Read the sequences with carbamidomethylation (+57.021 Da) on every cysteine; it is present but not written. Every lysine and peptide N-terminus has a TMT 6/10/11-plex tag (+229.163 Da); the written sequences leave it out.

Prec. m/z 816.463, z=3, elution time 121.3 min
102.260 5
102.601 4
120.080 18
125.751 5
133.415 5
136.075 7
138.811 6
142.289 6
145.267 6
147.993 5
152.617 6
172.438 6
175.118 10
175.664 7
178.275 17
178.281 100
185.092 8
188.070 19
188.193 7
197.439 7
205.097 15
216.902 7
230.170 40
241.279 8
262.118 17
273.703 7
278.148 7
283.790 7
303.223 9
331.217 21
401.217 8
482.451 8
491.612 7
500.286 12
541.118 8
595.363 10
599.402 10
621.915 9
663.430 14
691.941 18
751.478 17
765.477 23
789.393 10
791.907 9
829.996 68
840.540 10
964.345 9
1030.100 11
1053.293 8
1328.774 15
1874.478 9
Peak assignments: y1 (205.10) | y2 (262.12) | y7 (789.39) | b1 (331.22) | b6 (840.54) | b7 2+ (599.40) | b8 2+ (663.43) | b9 2+ (691.94) | b10 2+ (765.48) | b11 2+ (830.00) | a1 (303.22) | immonium F (120.08) | intact tag (230.17)
Peptide call: TPITVVKQGFEPPSFVGW (confident)
Elemental formula: C112[13C]8H181N23[15N]2O29
Bond coverage: 9 of 17
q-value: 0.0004
Neutral mass: 2446.367 Da
Order not fixed by the main ion series: P2-V6, P12-V16

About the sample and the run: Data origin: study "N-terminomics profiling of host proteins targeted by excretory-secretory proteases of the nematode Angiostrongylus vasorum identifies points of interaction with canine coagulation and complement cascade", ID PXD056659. Species listed for the study: Canis lupus familiaris and Angiostrongylus vasorum. Recorded for this sample: material: plasma (citrate); health: healthy; tmt channels: Angiostrongylus vasorum ESP-treated and PBS control, 5 dogs each; extract: post-polymer N-terminal peptides (TAILS). Proteins were digested with trypsin. The fragmentation method was HCD, and the measurements were made on Orbitrap Fusion Lumos.